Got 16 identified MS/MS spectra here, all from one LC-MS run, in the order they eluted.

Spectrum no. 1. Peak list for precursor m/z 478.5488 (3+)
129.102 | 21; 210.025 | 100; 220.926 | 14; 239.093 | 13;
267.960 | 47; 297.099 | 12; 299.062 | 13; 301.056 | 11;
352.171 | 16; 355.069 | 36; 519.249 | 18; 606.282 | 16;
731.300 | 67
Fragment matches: 519.249 = y(4); 606.282 = y(5) +S; 352.171 = y(6)++ +P; 731.300 = b(6)
Proposed sequence: KPC[Carbamidomethyl]ETDPSSEQR (probable, 90%)

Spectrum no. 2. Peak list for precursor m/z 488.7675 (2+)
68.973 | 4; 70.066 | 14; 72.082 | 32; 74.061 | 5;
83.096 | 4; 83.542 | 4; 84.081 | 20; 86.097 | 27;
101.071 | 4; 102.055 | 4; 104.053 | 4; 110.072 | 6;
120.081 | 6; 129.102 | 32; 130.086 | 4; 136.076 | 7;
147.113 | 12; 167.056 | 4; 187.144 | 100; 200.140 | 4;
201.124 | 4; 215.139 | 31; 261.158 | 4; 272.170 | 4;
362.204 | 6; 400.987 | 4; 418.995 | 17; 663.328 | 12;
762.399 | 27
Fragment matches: 147.113 = y(1) +K; 362.204 = y(4) +SGA; 663.328 = y(7) +ETA; 762.399 = y(8) +V; 215.139 = b(2) +TI; 129.102 = y(1)-H2O; 130.086 = y(1)-NH3; 200.140 = y(2)-H2O; 201.124 = y(2)-NH3; 74.061 = a(1); 187.144 = a(2); 72.082 = imm(V); 84.081 = imm(K-NH3); 86.097 = imm(L/I); 102.055 = imm(E)
Proposed sequence: TIVETASGAK (probable, 90%)

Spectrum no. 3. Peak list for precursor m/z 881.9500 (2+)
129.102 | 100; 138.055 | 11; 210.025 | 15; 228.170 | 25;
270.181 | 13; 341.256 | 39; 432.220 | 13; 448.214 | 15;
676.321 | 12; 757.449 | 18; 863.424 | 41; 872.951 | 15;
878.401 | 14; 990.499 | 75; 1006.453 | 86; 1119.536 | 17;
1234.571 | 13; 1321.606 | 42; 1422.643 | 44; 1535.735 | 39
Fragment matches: 432.220 = y(4); 878.401 = y(10); 1006.453 = y(12) +GA; 1119.536 = y(13) +L; 1234.571 = y(14) +D; 1321.606 = y(15) +S; 1422.643 = y(16) +T; 1535.735 = y(17) +L; 228.170 = b(2) +VK; 341.256 = b(3) +L; 757.449 = b(7); 129.102 = y(1)-H2O; 872.951 = precursor-H2O++
Proposed sequence: VKLTSDLGASSSGGANNGK (probable, 90%)

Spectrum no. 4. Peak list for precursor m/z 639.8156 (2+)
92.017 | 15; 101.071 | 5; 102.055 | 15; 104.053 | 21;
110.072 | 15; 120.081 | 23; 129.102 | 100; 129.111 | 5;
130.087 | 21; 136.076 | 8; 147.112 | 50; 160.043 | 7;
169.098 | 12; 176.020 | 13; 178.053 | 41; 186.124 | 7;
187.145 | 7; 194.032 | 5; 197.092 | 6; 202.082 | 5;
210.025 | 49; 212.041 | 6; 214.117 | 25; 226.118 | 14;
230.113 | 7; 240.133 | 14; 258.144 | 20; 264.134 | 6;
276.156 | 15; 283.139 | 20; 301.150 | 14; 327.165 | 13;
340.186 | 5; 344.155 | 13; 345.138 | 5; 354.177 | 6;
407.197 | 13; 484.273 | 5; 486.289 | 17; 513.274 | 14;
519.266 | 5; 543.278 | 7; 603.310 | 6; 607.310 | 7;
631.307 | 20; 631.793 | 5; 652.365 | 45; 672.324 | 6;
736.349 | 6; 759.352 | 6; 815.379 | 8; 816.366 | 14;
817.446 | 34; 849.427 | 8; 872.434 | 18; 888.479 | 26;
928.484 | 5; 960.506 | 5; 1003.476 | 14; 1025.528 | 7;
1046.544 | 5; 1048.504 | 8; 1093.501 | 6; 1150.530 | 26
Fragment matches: 147.112 = y(1) +K; 276.156 = y(2) +E; 407.197 = y(3) +M; 607.310 = y(5) +SL; 736.349 = y(6) +E; 849.427 = y(7) +I; 1093.501 = y(9) +DE; 1150.530 = y(10) +G; 186.124 = b(2) +KG; 301.150 = b(3) +D; 543.278 = b(5) +EI; 672.324 = b(6) +E; 759.352 = b(7) +S; 872.434 = b(8) +L; 1003.476 = b(9) +M; 129.102 = y(1)-H2O; 130.087 = y(1)-NH3; 258.144 = y(2)-H2O; 169.098 = b(2)-NH3; 283.139 = b(3)-H2O; 631.307 = precursor-NH3++; 102.055 = imm(E); 104.053 = imm(M)
Proposed sequence: KGDEIESLMEK (confident, 99%)

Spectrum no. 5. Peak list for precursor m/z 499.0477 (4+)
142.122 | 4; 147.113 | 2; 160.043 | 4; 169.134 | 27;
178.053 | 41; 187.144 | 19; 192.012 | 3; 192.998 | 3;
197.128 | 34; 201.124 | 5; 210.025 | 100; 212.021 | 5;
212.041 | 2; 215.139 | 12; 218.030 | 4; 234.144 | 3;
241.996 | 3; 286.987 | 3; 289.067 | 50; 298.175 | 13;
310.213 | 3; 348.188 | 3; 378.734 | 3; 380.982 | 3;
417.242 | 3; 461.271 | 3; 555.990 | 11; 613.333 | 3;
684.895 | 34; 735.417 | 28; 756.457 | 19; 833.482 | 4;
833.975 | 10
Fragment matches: 147.113 = y(1) +K; 234.144 = y(2) +S; 348.188 = y(3) +N; 461.271 = y(4) +L; 756.457 = y(7) +PVV; 378.734 = y(7)++; 684.895 = y(13)++; 735.417 = y(14)++ +T; 833.482 = y(16)++ +PV; 555.990 = y(16)+++; 417.242 = y(16)++++; 215.139 = b(2) +LT; 197.128 = b(2)-H2O; 310.213 = b(3)-H2O; 187.144 = a(2); 298.175 = internal PVT; 613.333 = internal PGSKDK
Proposed sequence: LTLPVTPGSKDKPVVLNSK (confident, 99%)

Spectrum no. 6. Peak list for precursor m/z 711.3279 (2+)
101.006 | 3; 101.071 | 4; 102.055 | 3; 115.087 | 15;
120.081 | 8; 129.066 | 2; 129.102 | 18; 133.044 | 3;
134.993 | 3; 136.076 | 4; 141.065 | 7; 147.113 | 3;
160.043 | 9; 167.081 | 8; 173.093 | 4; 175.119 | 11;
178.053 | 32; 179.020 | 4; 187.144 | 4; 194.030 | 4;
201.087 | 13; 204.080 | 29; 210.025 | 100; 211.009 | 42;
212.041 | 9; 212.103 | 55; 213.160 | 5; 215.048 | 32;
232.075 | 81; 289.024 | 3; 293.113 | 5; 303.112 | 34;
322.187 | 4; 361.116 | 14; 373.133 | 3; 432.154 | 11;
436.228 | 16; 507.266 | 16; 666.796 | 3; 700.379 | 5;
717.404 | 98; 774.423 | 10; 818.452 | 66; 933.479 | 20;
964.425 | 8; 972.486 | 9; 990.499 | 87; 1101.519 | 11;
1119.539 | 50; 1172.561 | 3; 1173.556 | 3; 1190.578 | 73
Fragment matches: 175.119 = y(1) +R; 322.187 = y(2) +F; 436.228 = y(3) +N; 507.266 = y(4) +A; 717.404 = y(6) +PL; 818.452 = y(7) +T; 933.479 = y(8) +D; 990.499 = y(9) +G; 1119.539 = y(10) +E; 1190.578 = y(11) +A; 232.075 = b(2) +AC[Carbamidomethyl]; 303.112 = b(3) +A; 432.154 = b(4) +E; 700.379 = y(6)-NH3; 972.486 = y(9)-H2O; 1172.561 = y(11)-H2O; 1173.556 = y(11)-NH3; 666.796 = y(12)-H2O++; 204.080 = a(2); 173.093 = internal AE-CO; 201.087 = internal AE; 361.116 = internal C[Carbamidomethyl]AE; 373.133 = internal AEGD; 102.055 = imm(E); 120.081 = imm(F); 133.044 = imm(C(cam))
Proposed sequence: AC[Carbamidomethyl]AEGDTPLANFR (confident, 99%)

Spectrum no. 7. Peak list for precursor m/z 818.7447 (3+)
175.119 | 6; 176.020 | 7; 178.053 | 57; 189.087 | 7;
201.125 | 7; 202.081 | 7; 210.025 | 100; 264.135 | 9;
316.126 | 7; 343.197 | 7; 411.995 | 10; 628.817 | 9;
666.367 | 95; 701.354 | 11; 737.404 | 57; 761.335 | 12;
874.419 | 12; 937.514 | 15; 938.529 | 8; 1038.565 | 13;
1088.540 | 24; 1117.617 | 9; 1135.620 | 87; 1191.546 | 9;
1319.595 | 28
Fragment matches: 175.119 = y(1) +R; 666.367 = y(6); 737.404 = y(7) +A; 937.514 = y(9) +TV; 1038.565 = y(10) +T; 1135.620 = y(11) +P; 761.335 = b(6); 874.419 = b(7) +I; 1191.546 = b(10) +ETS; 1319.595 = b(11) +Q; 1117.617 = y(11)-H2O; 1088.540 = b(20)-NH3++; 189.087 = internal TS; 201.125 = internal TV
Proposed sequence: [Acetyl]-MKEMQAIETSQPTTVAPAVHSR (probable, 90%)

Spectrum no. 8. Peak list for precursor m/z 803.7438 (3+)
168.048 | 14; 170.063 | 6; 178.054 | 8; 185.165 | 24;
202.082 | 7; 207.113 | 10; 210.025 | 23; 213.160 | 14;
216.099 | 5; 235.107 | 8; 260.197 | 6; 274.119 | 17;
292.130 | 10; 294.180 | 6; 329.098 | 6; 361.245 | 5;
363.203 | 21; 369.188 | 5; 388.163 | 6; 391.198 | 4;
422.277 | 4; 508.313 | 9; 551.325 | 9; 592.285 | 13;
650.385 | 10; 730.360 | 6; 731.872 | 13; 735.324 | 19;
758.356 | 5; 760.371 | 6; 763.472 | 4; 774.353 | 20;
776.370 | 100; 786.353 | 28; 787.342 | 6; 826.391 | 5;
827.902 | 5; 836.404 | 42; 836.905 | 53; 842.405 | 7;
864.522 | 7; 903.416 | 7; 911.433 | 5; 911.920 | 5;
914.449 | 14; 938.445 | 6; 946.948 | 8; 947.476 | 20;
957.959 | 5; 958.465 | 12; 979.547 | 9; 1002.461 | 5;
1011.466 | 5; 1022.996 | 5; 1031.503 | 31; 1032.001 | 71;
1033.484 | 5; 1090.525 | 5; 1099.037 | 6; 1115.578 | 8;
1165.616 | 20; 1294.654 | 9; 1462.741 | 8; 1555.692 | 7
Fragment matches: 294.180 = y(2) +FK; 422.277 = y(3) +K; 551.325 = y(4) +E; 650.385 = y(5) +V; 763.472 = y(6) +L; 864.522 = y(7) +T; 979.547 = y(8) +D; 1165.616 = y(10) +GE; 1294.654 = y(11) +E; 1462.741 = y(13) +PA; 731.872 = y(13)++; 1099.037 = y(19)++; 213.160 = b(2) +LV; 947.476 = b(8); 1115.578 = b(10) +PA; 1090.525 = y(19)-NH3++; 185.165 = a(2)
Proposed sequence: LVSQKFEDPAEGEDTLVEKFK (confident, 99%)

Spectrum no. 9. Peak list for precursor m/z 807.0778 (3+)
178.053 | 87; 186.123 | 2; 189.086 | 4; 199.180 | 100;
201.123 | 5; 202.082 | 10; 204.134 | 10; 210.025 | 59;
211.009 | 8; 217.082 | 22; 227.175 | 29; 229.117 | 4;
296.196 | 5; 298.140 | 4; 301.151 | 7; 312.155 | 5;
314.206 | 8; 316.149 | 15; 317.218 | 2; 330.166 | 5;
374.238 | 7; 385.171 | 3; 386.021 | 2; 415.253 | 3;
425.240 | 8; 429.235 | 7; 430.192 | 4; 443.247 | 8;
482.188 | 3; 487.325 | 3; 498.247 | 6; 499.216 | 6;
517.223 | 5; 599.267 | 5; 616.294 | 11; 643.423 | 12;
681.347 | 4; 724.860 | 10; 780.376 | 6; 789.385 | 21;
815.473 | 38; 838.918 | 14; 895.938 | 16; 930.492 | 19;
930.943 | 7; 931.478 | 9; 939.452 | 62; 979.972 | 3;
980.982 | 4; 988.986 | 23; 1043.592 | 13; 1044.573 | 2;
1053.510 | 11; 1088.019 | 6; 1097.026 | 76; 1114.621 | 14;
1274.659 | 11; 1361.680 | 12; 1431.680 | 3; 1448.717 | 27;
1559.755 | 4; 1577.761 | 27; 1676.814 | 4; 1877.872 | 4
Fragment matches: 204.134 = y(2) +GK; 317.218 = y(3) +L; 374.238 = y(4) +G; 487.325 = y(5) +L; 643.423 = y(6) +R; 815.473 = y(8) +GD; 930.492 = y(9) +D; 1043.592 = y(10) +L; 1114.621 = y(11) +A; 1274.659 = y(12) +C[Carbamidomethyl]; 1361.680 = y(13) +S; 681.347 = y(13)++; 1448.717 = y(14) +S; 724.860 = y(14)++; 1577.761 = y(15) +E; 789.385 = y(15)++; 1676.814 = y(16) +V; 838.918 = y(16)++; 895.938 = y(17)++ +N; 939.452 = y(18)++ +S; 988.986 = y(19)++ +V; 1053.510 = y(20)++ +E; 1097.026 = y(21)++ +S; 227.175 = b(2) +LI; 314.206 = b(3) +S; 443.247 = b(4) +E; 186.123 = y(2)-H2O; 1431.680 = y(14)-NH3; 1559.755 = y(15)-H2O; 780.376 = y(15)-H2O++; 930.943 = y(18)-NH3++; 979.972 = y(19)-H2O++; 1088.019 = y(21)-H2O++; 296.196 = b(3)-H2O; 425.240 = b(4)-H2O; 199.180 = a(2); 415.253 = a(4); 189.086 = internal SE-CO; 201.123 = internal IS; 202.082 = internal SN; 217.082 = internal SE; 229.117 = internal EV; 298.140 = internal SEV-H2O; 301.151 = internal VSN; 312.155 = internal ISE-H2O; 316.149 = internal SEV; 330.166 = internal ISE; 429.235 = internal ISEV; 430.192 = internal EVSN
Proposed sequence: LISEVSNVESSC[Carbamidomethyl]ALDGDRLGLGK (confident, 99%)

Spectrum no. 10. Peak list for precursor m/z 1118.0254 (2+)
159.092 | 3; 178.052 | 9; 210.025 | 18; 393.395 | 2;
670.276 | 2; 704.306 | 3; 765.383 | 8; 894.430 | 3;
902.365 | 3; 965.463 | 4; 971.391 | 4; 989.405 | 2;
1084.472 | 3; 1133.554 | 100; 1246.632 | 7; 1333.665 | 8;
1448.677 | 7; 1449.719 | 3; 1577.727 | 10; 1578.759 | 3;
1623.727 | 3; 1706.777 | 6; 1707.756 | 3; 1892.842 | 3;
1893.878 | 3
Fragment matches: 765.383 = y(6); 894.430 = y(7) +E; 965.463 = y(8) +A; 1133.554 = y(10) +PA; 1246.632 = y(11) +I; 1333.665 = y(12) +S; 1448.677 = y(13) +D; 1577.727 = y(14) +E; 1706.777 = y(15) +E; 1892.842 = y(17) +DA; 902.365 = b(9); 989.405 = b(10) +S; 971.391 = b(10)-H2O; 1084.472 = b(11)-H2O
Proposed sequence: VGSVDAEEDSIPAAESQFEVR (confident, 99%)

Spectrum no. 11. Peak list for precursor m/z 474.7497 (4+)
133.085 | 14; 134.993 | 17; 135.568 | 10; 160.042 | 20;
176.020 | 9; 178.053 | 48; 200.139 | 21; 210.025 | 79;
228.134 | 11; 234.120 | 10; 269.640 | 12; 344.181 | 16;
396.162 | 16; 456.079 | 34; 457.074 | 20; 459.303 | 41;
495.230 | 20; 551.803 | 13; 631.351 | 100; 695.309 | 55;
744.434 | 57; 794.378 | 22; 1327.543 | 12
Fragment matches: 459.303 = y(4); 631.351 = y(6) +GD; 744.434 = y(7) +I; 551.803 = y(10)++ +MNL; 396.162 = b(4); 495.230 = b(5) +V; 695.309 = b(7) +AE; 794.378 = b(8) +V; 200.139 = internal NL-CO; 228.134 = internal NL
Proposed sequence: SGHNVAEVMNLIGDVRGK (probable, 90%)

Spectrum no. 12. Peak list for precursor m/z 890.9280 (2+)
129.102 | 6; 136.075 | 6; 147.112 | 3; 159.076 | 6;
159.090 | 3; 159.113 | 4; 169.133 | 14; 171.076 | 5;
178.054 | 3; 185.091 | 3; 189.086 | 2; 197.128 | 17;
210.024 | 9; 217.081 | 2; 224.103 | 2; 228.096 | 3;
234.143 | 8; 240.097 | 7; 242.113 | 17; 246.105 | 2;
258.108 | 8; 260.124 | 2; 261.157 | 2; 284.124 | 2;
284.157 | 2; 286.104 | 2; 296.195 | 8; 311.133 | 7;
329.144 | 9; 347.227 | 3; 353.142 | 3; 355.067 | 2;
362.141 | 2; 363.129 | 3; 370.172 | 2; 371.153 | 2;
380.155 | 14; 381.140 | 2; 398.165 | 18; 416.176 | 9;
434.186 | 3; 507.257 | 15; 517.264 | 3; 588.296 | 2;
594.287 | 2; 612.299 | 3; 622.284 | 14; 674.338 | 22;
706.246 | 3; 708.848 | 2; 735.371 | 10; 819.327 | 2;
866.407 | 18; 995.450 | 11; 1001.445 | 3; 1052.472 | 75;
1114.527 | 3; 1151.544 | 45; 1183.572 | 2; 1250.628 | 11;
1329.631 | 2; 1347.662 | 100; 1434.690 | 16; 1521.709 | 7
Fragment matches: 147.112 = y(1) +K; 234.143 = y(2) +S; 347.227 = y(3) +I; 507.257 = y(4) +C[Carbamidomethyl]; 622.284 = y(5) +D; 735.371 = y(6) +L; 866.407 = y(7) +M; 995.450 = y(8) +E; 1052.472 = y(9) +G; 1151.544 = y(10) +V; 1347.662 = y(12) +PV; 674.338 = y(12)++; 1434.690 = y(13) +S; 1521.709 = y(14) +S; 159.076 = b(2) +AS; 260.124 = b(3) +T; 434.186 = b(5) +SS; 129.102 = y(1)-H2O; 708.848 = y(13)-H2O++; 242.113 = b(3)-H2O; 329.144 = b(4)-H2O; 416.176 = b(5)-H2O; 612.299 = b(7)-H2O; 169.133 = internal PV-CO; 171.076 = internal ST-H2O; 185.091 = internal SP; 189.086 = internal ST; 197.128 = internal PV; 284.157 = internal SPV; 296.195 = internal PVV
Proposed sequence: ASTSSPVVGEMLDC[Carbamidomethyl]ISK (confident, 99%)

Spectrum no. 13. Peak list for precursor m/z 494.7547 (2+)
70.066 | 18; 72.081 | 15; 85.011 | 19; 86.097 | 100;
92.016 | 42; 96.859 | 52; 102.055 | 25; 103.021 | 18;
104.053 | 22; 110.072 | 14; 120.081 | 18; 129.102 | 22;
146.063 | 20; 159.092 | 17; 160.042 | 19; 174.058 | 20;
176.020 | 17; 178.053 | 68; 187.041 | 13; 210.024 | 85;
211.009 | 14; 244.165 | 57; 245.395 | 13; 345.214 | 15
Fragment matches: 244.165 = y(2) +PK; 345.214 = y(3) +T; 174.058 = b(1) +[Acetyl]-M; 129.102 = y(1)-H2O; 146.063 = a(1); 70.066 = imm(P); 86.097 = imm(L/I); 102.055 = imm(E); 104.053 = imm(M)
Proposed sequence: [Acetyl]-MELDLTPK (probable, 90%)

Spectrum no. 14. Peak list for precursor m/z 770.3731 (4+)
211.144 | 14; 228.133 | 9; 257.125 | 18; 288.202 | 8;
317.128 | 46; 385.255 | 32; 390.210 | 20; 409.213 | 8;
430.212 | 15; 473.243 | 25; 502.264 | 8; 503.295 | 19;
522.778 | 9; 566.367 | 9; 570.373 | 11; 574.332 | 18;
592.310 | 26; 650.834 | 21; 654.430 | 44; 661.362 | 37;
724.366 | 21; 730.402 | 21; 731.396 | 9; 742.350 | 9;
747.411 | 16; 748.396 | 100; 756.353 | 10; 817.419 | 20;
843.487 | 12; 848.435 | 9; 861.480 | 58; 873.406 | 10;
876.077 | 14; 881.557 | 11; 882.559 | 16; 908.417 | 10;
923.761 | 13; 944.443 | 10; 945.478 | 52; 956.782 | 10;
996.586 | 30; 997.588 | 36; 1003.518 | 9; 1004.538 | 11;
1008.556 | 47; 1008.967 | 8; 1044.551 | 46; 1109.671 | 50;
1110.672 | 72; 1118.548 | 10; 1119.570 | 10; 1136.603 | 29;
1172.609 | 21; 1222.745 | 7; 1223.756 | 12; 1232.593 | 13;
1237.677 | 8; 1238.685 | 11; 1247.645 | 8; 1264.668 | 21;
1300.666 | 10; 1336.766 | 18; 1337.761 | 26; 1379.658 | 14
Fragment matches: 288.202 = y(2) +LR; 385.255 = y(3) +P; 570.373 = y(5) +GK; 730.402 = y(6) +C[Carbamidomethyl]; 843.487 = y(7) +L; 1003.518 = y(8) +C[Carbamidomethyl]; 502.264 = y(8)++; 1118.548 = y(9) +D; 1232.593 = y(10) +N; 1379.658 = y(11) +F; 908.417 = y(15)++; 923.761 = y(24)+++; 956.782 = y(25)+++ +V; 211.144 = b(2) +IP
Proposed sequence: IPVGSPFDHLEAASFMFNDC[Carbamidomethyl]LC[Carbamidomethyl]GKPLR (probable, 90%)

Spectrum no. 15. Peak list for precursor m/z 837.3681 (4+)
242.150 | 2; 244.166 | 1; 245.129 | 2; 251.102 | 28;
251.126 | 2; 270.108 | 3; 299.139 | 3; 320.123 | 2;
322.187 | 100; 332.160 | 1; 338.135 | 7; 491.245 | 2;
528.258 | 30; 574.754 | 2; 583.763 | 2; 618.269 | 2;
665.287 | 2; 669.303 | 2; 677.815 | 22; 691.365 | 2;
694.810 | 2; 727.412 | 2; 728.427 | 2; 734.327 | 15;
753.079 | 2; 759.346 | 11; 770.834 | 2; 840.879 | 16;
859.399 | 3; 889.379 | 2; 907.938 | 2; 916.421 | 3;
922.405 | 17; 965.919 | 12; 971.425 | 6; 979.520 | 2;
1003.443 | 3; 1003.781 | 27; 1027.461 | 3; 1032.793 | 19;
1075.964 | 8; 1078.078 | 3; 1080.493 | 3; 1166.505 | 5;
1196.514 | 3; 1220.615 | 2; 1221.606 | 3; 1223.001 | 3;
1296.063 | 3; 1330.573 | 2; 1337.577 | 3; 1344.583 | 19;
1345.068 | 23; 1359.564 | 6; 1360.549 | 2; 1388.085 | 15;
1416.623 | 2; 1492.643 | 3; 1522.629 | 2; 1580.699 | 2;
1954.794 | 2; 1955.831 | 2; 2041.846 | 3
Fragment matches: 322.187 = y(2) +FR; 528.258 = y(7)++; 677.815 = y(10)++ +PSD; 759.346 = y(11)++ +Y; 840.879 = y(12)++ +Y; 922.405 = y(13)++ +Y; 965.919 = y(14)++ +S; 1075.964 = y(16)++ +GY; 889.379 = y(20)+++; 971.425 = y(22)+++ +FV; 1003.781 = y(23)+++ +P; 753.079 = y(23)++++; 1032.793 = y(24)+++ +S; 251.102 = b(2) +SY; 338.135 = b(3) +S; 1196.514 = b(10); 1416.623 = b(12) +GY; 1337.577 = y(10)-NH3; 669.303 = y(10)-NH3++; 320.123 = b(3)-H2O; 618.269 = b(11)-H2O++; 245.129 = internal PF; 332.160 = internal SPF
Proposed sequence: SYSPFVDREDGYSYYYPSDWREFDFR (probable, 90%)

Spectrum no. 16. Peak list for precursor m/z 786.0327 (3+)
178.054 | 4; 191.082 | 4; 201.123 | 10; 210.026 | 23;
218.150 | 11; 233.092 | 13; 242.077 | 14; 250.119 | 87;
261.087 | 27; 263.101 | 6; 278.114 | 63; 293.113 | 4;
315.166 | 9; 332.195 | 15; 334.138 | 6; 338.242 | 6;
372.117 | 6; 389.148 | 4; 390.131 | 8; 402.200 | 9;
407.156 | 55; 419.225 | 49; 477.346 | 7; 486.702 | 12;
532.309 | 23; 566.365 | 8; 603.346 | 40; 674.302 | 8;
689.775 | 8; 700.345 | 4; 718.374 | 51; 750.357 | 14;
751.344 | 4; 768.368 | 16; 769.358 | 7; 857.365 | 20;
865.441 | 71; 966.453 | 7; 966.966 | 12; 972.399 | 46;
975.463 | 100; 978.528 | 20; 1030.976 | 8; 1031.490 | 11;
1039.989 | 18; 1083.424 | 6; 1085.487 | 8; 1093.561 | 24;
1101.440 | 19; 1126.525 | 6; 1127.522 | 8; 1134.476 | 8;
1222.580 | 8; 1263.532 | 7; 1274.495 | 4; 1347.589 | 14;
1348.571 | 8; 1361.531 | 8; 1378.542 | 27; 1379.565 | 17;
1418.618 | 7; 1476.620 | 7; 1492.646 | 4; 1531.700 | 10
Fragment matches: 218.150 = y(2) +AK; 332.195 = y(3) +N; 419.225 = y(4) +S; 532.309 = y(5) +I; 603.346 = y(6) +A; 718.374 = y(7) +D; 865.441 = y(8) +F; 978.528 = y(9) +I; 1093.561 = y(10) +D; 1222.580 = y(11) +E; 975.463 = y(16)++; 1039.989 = y(17)++ +E; 278.114 = b(2) +NY; 407.156 = b(3) +E; 1134.476 = b(8); 1263.532 = b(9) +E; 1378.542 = b(10) +D; 689.775 = b(10)++; 201.123 = y(2)-NH3; 315.166 = y(3)-NH3; 402.200 = y(4)-NH3; 966.453 = y(16)-H2O++; 1030.976 = y(17)-H2O++; 261.087 = b(2)-NH3; 389.148 = b(3)-H2O; 390.131 = b(3)-NH3; 1361.531 = b(10)-NH3; 250.119 = a(2); 263.101 = internal FD; 293.113 = internal YE; 334.138 = internal FDA
Proposed sequence: NYEPQRC[Carbamidomethyl]WEDIFDAISNAK (probable, 90%)

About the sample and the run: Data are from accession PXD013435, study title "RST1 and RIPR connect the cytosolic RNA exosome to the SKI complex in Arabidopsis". Species of origin: Arabidopsis thaliana. The sample: strain: Col-0; material: flower buds. The enzyme used for digestion was trypsin. The instrument used was Q Exactive.